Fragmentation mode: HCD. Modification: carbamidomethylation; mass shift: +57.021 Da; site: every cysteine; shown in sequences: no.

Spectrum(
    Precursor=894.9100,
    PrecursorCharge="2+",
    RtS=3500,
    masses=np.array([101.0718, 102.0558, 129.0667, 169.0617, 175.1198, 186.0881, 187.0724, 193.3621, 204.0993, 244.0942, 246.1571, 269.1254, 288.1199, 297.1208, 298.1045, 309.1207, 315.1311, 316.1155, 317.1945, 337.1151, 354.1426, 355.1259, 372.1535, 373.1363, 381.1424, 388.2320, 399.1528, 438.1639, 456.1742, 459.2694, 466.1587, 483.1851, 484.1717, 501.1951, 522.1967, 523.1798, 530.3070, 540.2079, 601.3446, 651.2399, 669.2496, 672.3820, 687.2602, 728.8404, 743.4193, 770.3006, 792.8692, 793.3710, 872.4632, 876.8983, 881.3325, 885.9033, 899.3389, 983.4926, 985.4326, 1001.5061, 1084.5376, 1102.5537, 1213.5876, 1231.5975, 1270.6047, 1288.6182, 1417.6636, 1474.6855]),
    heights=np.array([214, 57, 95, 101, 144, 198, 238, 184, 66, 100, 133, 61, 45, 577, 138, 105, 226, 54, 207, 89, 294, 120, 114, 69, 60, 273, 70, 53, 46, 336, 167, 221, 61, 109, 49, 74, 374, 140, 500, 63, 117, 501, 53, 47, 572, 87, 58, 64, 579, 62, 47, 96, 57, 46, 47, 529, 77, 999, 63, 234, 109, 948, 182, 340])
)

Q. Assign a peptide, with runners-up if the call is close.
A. EGQGEGETQ[Deamidated]EAAAAAAAAR
Probability: 99%

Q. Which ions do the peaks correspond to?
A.
m/z 101.0718: imm. Q
m/z 102.0558: a1
m/z 169.0617: b2-H2O
m/z 175.1198: y1
m/z 186.0881: int. GQ
m/z 187.0724: b2
m/z 244.0942: int. GEG
m/z 246.1571: y2
m/z 288.1199: int. GET
m/z 297.1208: b3-H2O
m/z 298.1045: b3-NH3
m/z 315.1311: b3
m/z 316.1155: int. EGE
m/z 317.1945: y3
m/z 354.1426: b4-H2O
m/z 355.1259: b4-NH3
m/z 372.1535: b4
m/z 373.1363: int. GEGE
m/z 388.2320: y4
m/z 459.2694: y5
m/z 483.1851: b5-H2O
m/z 484.1717: b5-NH3
m/z 501.1951: b5
m/z 530.3070: y6
m/z 540.2079: b6-H2O
m/z 601.3446: y7
m/z 669.2496: b7-H2O
m/z 672.3820: y8
m/z 687.2602: b7
m/z 728.8404: y16-H2O^2+
m/z 743.4193: y9
m/z 770.3006: b8-H2O
m/z 792.8692: y17-H2O^2+
m/z 793.3710: y17-H2O^2+ M+1
m/z 872.4632: y10
m/z 885.9033: p-H2O^2+
m/z 899.3389: b9-H2O
m/z 983.4926: y11-H2O
m/z 1001.5061: y11
m/z 1084.5376: y12-H2O
m/z 1102.5537: y12
m/z 1213.5876: y13-H2O
m/z 1231.5975: y13
m/z 1270.6047: y14-H2O
m/z 1288.6182: y14
m/z 1417.6636: y15
m/z 1474.6855: y16